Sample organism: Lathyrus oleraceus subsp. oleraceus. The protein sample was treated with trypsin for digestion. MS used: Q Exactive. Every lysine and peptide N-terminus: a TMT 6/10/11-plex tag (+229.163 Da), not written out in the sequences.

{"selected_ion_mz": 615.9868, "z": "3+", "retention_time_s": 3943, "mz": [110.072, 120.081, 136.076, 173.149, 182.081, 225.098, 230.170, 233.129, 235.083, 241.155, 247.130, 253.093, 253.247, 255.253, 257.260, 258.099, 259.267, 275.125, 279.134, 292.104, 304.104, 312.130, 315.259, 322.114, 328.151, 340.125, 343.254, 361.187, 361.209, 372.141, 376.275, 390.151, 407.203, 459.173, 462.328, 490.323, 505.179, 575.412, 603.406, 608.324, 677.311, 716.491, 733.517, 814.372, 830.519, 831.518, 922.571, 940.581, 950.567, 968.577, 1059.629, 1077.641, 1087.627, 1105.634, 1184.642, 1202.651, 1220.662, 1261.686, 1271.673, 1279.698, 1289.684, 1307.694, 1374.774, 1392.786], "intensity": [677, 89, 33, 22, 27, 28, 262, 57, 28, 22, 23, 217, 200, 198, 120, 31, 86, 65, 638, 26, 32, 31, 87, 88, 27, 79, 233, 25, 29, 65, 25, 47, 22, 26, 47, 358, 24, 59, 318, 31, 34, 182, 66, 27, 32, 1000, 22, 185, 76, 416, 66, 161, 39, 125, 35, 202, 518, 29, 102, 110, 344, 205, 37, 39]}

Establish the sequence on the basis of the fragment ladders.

The neutral mass is 1844.939 Da for the 3+ precursor at m/z 615.9868.

Start at 1.007 (a proton) and follow the b series from the N-terminus:
b1 343.254: +342.247 = L/I with the terminal +229.16
b2 490.323: +147.069 = F
b3 603.406: +113.083 = L/I
b4 716.491: +113.085 = L/I
b5 831.518: +115.027 = D
b6 968.577: +137.059 = H
b7 1105.634: +137.057 = H
b8 1220.662: +115.028 = D
b9 1307.694: +87.032 = S
Subtracting water and the last b ion from MH+: 520.24 = a stretch of undetermined residues

Together the steps give LFLLDHHDS<520.24>, with each open stretch written as its mass. I and L are not distinguished.

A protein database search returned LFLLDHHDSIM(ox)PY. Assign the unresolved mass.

IM(ox)PY accounts for the 520.24 gap (calc. 520.236).
Calculated mass 1844.933 Da; observed 1844.939 Da.

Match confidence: strong
Also possible: LFILDHHDSLM(ox)PY, very weak
Fragment assignments, taking the likeliest candidate: imm H 110.072; imm F 120.081; imm Y 136.076; y(1) 182.081; int. DH-CO 225.098; whole tag 230.170; int. HH-CO 247.130; int. DH 253.093; int. HH 275.125; y(2) 279.134; a(1) 315.259; int. HDS-H2O 322.114; int. HDS 340.125; b(1) 343.254; int. DHH 390.151; a(2) 462.328; b(2) 490.323; int. DHHD 505.179; a(3) 575.412; b(3) 603.406; y(6)-CH4SO 677.311; b(4) 716.491; y(7)-CH4SO 814.372; b(5) 831.518; a(6) 940.581; b(6)-H2O 950.567; b(6) 968.577; a(7) 1077.641; b(7)-H2O 1087.627; b(7) 1105.634; b(8)-H2O 1202.651; b(8) 1220.662; a(9) 1279.698; b(9)-H2O 1289.684; b(9) 1307.694